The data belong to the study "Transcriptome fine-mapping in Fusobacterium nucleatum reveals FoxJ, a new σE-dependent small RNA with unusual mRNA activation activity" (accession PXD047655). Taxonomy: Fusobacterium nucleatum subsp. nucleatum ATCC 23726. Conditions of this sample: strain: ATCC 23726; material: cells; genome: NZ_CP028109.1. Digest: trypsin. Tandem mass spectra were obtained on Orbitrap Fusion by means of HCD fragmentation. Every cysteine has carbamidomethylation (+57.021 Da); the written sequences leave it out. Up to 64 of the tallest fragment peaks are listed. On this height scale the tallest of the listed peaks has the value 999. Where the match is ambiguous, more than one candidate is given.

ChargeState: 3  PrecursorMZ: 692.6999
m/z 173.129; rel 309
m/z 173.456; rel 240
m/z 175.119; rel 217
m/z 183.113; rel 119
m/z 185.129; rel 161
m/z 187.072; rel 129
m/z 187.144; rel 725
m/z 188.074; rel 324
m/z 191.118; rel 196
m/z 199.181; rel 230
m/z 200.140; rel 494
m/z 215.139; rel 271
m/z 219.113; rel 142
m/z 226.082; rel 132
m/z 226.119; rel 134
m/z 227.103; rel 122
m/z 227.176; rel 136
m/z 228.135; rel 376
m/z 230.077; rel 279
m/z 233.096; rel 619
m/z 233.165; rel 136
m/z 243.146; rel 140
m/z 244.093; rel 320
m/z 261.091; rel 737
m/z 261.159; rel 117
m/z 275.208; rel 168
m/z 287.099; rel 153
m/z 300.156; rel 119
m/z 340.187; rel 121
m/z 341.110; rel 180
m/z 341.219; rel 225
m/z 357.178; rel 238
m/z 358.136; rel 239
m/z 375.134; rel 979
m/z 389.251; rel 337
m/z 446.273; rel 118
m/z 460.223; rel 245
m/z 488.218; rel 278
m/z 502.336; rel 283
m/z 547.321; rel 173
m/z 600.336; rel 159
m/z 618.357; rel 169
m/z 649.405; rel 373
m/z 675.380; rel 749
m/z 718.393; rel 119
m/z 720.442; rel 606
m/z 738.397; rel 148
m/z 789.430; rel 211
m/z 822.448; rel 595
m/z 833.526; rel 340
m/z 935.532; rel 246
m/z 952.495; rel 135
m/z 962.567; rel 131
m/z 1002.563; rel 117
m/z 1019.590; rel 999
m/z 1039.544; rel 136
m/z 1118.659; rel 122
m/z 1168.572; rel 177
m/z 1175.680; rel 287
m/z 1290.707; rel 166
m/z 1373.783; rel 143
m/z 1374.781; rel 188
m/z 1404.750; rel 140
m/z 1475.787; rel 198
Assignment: MENLIANDGVGEIAFLNKK, 0.99
Molecular formula: C91H150N24O29S
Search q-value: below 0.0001
Protein match: PP-loop family protein (HMPREF0397_1291, D5RDK6)
Residues: 1-19
Organism: Fusobacterium nucleatum
Precursor neutral mass: 2075.078 Da
Order not shown by the fragments: M1-E2
Peak assignments: 275.21 y2 | 389.25 y3 | 502.34 y4 | 649.41 y5 | 720.44 y6 | 833.53 y7 | 962.57 y8 | 1019.59 y9 | 1118.66 y10 | 1175.68 y11 | 1290.71 y12 | 1404.75 y13 | 1475.79 y14 | 738.40 y14++ | 261.09 b2 | 375.13 b3 | 488.22 b4 | 1002.56 y9-NH3 | 233.10 a2 | 460.22 a4 | 185.13 int IA | 187.07 int GE | 191.12 int AF-CO | 199.18 int LI-CO | 200.14 int NL-CO | 219.11 int AF | 226.08 int EN-H2O | 227.18 int LI | 228.14 int NL | 230.08 int ND | 233.17 int FL-CO | 243.15 int NK | 244.09 int EN | 261.16 int FL | 287.10 int NDG | 300.16 int GEI | 341.22 int NLI | 357.18 int ENL | 358.14 int ANDG